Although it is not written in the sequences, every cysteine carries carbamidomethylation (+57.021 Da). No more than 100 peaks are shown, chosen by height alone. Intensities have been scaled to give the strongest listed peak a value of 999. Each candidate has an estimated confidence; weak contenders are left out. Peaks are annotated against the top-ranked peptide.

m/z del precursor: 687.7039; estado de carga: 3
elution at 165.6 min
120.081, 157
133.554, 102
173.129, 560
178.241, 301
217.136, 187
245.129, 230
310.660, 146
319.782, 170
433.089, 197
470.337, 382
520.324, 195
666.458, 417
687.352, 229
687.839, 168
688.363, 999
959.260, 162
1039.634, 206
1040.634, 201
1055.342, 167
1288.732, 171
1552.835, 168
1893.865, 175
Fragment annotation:
mz,ion
666.458,y6
470.337,y4
1039.634,y9
1040.634,y9 M+1
120.081,imm(F)
Leading candidate: YGLTDEMVLPFEPVPIIK (confidence 60%) / something unlisted (confidence 40%)
Neutral mass: 2060.090 Da

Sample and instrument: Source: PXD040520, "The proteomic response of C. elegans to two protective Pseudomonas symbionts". The sample comes from Caenorhabditis elegans. Sample details: material: whole body; genotype: wild type; treatment: Pseudomonas lurida MYb11; time: 12 h post L4 (young adult); medium: peptone-free medium plates. The digesting enzyme was trypsin. Instrument: Orbitrap Fusion Lumos (fragmentation by HCD).